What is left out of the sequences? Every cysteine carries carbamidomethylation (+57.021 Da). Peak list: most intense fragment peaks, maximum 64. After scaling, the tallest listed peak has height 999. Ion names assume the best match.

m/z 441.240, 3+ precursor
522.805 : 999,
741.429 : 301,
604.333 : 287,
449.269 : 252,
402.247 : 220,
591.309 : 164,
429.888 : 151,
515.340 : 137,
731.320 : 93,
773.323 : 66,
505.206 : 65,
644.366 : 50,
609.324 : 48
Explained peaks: 402.247 is y3 | 449.269 is y7(2+) | 522.805 is y8(2+) | 604.333 is y9(2+) | 644.366 is y5 | 741.429 is y6
Hits:
#1 NYFRPELLNR, high, 99%
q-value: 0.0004; Measured neutral mass: 1320.698 Da; Order not shown by the fragments: E6-L7, L8-R10

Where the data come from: Source organism: Arabidopsis thaliana. Conditions of this sample: strain: Col-0; time: 2.5 weeks growth; medium: soil, 16 hour photoperiod. Proteins were subjected to digestion with trypsin. Source instrument: Q Exactive.